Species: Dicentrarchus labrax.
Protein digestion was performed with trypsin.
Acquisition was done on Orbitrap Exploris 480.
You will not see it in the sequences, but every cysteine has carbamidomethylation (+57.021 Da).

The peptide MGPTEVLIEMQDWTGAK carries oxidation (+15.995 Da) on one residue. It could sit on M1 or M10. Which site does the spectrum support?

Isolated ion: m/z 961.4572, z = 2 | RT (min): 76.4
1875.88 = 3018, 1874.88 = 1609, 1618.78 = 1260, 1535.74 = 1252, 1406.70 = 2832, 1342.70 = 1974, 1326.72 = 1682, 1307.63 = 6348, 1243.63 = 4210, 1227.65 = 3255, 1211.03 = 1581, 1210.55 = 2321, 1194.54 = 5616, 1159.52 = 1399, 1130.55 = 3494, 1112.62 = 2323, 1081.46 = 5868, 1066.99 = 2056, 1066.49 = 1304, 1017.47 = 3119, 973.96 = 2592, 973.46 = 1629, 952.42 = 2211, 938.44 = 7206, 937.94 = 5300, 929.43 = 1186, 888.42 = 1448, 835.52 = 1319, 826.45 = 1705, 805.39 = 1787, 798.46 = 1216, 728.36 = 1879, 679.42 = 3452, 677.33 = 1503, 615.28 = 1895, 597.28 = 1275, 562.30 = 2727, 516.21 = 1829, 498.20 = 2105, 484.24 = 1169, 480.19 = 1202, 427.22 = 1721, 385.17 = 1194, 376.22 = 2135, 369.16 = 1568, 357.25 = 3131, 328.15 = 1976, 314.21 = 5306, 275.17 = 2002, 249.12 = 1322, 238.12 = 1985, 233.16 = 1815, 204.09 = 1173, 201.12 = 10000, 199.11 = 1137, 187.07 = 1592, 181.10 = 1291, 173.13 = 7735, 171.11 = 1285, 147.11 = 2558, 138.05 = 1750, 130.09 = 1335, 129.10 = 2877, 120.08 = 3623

There is a fit between y9 at 1081.46, y10 at 1194.54 and y11 at 1307.63 and M10, and none between y9 at 1081.46, y10 at 1194.54 and y11 at 1307.63 and M1. The modified residue is M10: MGPTEVLIEM(+15.99)QDWTGAK.

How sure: firm
Peaks accounted for:
ion	m/z
y1 +K	147.11
y3 +GA	275.17
y4 +T	376.22
y5 +W	562.30
y6 +D	677.33
y7 +Q	805.39
y8 +M(+15.99)	952.42
y9 +E	1081.46
y10 +I	1194.54
y11 +L	1307.63
y12 +V	1406.70
y13 +E	1535.74
b5	516.21
b6 +V	615.28
b7 +L	728.36
y1-H2O	129.10
y1-NH3	130.09
y2-NH3	201.12
y8-CH4SO	888.42
y9-CH4SO	1017.47
y10-CH4SO	1130.55
y11-CH4SO	1243.63
y12-CH4SO	1342.70
y14-H2O	1618.78
b4-H2O	369.16
b5-H2O	498.20
internal PTE	328.15
internal GPTE	385.17
internal PTEV	427.22
Apparently also in the isolation window: SLLFTGEGEAPCCMVDNYRPPQPLK (3+), giving b3 314.21, y3 357.25, y6 679.42, y9 1112.62, y10 1227.65, y11 1326.72, y15 1874.88